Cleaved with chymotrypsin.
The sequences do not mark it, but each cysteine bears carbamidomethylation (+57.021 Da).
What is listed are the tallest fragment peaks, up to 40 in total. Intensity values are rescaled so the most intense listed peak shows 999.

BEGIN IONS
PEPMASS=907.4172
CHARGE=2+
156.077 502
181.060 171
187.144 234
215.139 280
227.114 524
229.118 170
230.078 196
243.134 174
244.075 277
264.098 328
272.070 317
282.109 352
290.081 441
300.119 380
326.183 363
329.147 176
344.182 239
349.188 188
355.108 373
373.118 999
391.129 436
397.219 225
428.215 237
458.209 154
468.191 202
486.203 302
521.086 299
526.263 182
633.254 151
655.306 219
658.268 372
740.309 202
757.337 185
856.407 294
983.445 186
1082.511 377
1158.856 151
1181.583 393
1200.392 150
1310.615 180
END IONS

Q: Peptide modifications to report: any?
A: The answer is no.

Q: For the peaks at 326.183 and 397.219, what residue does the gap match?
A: Gap of 71.036 observed, consistent with residue mass 71.037 for alanine (A).

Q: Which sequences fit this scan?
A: ECTLEVVDNVEEAVAH
Confidence in the match: firm
Alternatives: none

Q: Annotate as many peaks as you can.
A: 156.077 = y1, 187.144 = int(TL-CO), 215.139 = int(TL), 227.114 = y2, 229.118 = int(EV), 230.078 = int(DN), 243.134 = int(LE), 272.070 = b2-H2O, 290.081 = b2, 326.183 = y3, 329.147 = int(VDN), 344.182 = int(TLE), 373.118 = b3-H2O, 391.129 = b3, 397.219 = y4, 428.215 = int(VVDN), 486.203 = b4-H2O, 526.263 = y5, 633.254 = b5, 655.306 = y6, 983.445 = y9, 1082.511 = y10, 1181.583 = y11, 1310.615 = y12

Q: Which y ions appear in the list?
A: y1, y2, y3, y4, y5, y6, y9, y10, y11 and y12.

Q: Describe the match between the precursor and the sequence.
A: The m/z should be 907.4173 in theory, so the error is -0.1 ppm.

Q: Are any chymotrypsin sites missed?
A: 1, C-terminal to L4.